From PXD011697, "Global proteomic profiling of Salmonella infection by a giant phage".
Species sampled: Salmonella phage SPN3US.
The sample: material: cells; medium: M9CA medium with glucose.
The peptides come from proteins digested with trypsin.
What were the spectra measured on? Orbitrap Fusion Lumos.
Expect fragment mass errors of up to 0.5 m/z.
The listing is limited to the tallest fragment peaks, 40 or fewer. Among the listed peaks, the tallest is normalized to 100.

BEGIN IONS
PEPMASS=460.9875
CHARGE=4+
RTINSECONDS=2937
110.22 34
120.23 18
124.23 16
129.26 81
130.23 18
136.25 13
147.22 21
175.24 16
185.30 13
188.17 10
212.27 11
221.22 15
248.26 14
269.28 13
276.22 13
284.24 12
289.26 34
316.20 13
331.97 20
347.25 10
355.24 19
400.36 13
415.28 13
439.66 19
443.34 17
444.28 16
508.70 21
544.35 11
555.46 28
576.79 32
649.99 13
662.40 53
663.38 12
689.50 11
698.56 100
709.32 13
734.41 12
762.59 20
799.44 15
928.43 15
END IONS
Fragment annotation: 147.22 y1 +K | 248.26 y2 +T | 347.25 y3 +V | 662.40 y5 +PW[Dioxidation] | 331.97 y5 2+ | 799.44 y6 +H | 400.36 y6 2+ | 928.43 y7 +E | 649.99 y11 2+ | 698.56 y12 2+ +P | 762.59 y13 2+ +K | 576.79 y15 3+ +GM[Oxidation] | 129.26 y1-H2O | 689.50 y12-H2O 2+ | 110.22 H immonium | 663.38 y5 isotope
Ranking:
- LGM[Oxidation]KPGEAIEHPW[Dioxidation]VTK	85%
- none of these	15%
PTMs: oxidation on M3 and dioxidation on W13
Molecular formula: C82H129N21O25S
Error: +1.1 ppm
Matched intensity: 55%
Backbone bonds with an ion: 10 of 15
Stretches of unproven order: G2-M3, G6-I9, P12-W13